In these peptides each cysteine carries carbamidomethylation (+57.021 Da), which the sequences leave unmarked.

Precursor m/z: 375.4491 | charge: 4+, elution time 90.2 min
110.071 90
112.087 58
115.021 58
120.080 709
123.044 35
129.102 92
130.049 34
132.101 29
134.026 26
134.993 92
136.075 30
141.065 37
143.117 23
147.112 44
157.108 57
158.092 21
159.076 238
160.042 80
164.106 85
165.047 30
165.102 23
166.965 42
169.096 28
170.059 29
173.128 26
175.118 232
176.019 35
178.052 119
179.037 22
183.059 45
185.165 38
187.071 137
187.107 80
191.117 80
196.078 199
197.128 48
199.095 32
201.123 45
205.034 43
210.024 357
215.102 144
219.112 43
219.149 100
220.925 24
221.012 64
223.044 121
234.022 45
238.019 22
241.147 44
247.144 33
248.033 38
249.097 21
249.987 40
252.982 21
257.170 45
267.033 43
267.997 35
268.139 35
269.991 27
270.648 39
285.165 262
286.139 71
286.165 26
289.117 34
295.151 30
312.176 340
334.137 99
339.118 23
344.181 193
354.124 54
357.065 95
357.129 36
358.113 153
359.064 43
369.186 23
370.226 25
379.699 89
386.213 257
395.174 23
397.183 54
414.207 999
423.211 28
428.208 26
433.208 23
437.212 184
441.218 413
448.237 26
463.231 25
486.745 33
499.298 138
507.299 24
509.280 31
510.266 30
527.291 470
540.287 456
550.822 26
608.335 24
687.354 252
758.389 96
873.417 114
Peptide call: RQELVDAFVEHR
Conf.: high
Not ruled out: none close
PTMs: none
Formula: C65H103N21O20
Monoisotopic mass: 1497.7688 Da
Error: -1.0 ppm
Bonds covered: 10 of 11
Specificity: one end was not made by the enzyme
Residues whose order the peaks leave open: R1-Q2
Peak identities:
y(1)	175.12
y(2)	312.18
y(3)	441.22
y(4)	540.29
y(4)++	270.65
y(5)	687.35
y(5)++	344.18
y(6)	758.39
y(6)++	379.70
y(7)	873.42
y(7)++	437.21
y(8)++	486.75
b(2)	285.17
b(3)	414.21
b(4)	527.29
y(1)-H2O	157.11
y(1)-NH3	158.09
y(2)-NH3	295.15
y(3)-H2O	423.21
y(7)-H2O++	428.21
b(2)-NH3	268.14
b(3)-NH3	397.18
b(3)-NH3++	199.10
b(4)-H2O	509.28
b(4)-NH3	510.27
a(2)	257.17
a(3)	386.21
a(4)	499.30
int DA-CO	159.08
int DA	187.07
int VD-CO	187.11
int AF-CO	191.12
int VD	215.10
int AF	219.11
int FV-CO	219.15
int FV	247.14
int VDA	286.14
int DAF	334.14
int VDAF	433.21
immonium H	110.07
immonium R-NH3	112.09
immonium F	120.08

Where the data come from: The study's record names Homo sapiens and Mus musculus. The protease used was trypsin. These spectra were measured on Q Exactive.